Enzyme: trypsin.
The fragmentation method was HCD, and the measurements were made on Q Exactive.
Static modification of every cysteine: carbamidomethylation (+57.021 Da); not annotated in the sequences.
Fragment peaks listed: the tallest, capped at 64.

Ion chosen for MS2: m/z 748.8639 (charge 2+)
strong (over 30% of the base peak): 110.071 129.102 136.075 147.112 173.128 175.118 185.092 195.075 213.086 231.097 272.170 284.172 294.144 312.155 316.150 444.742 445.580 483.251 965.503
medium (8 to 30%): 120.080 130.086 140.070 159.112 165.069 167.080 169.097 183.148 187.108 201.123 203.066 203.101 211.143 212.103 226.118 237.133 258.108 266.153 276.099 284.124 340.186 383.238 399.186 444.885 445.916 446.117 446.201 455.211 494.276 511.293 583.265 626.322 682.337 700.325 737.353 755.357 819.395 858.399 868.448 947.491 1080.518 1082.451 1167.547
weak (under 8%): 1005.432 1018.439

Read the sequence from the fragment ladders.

Precursor: m/z 748.8639; charge: 2+; neutral mass: 1495.713 Da.

y-ion series, C-terminus onward, starting at 19.018 (water plus a proton):
y1 147.112: +128.094 = K
y2 284.172: +137.060 = H
y3 383.238: +99.066 = V
y4 511.293: +128.055 = Q
y5 626.322: +115.029 = D
y6 755.357: +129.035 = E
y7 868.448: +113.091 = L/I
y8 965.503: +97.055 = P
y9 1080.518: +115.015 = D
y10 1167.547: +87.029 = S
The gap from the last y ion to the whole peptide (MH+) is 329.17, which corresponds to a stretch that the mass alone does not identify

From these steps alone: <gap 329.17>SDPLEDQVHK. I and L are not distinguished.

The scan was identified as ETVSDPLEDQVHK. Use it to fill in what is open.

ETV weighs 329.159, for the gap of 329.17.
Total: 1495.715 Da calculated, 1495.713 Da from the precursor.

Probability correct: 99%
Peak labels: y1 +K = 147.112 | y2 +H = 284.172 | y3 +V = 383.238 | y4 +Q = 511.293 | y5 +D = 626.322 | y6 +E = 755.357 | y7 +L = 868.448 | y8 +P = 965.503 | y8^2 = 483.251 | y9 +D = 1080.518 | y10 +S = 1167.547 | b2 +ET = 231.097 | y1-H2O = 129.102 | y1-NH3 = 130.086 | y4-NH3 = 494.276 | y6-H2O = 737.353 | y8-H2O = 947.491 | b2-H2O = 213.086 | b3-H2O = 312.155 | b4-H2O = 399.186 | a2 = 203.101 | internal-PLE = 340.186 | internal-DPLE = 455.211 | internal-PLEDQ = 583.265 | internal-PLEDQV = 682.337 | Imm-H = 110.071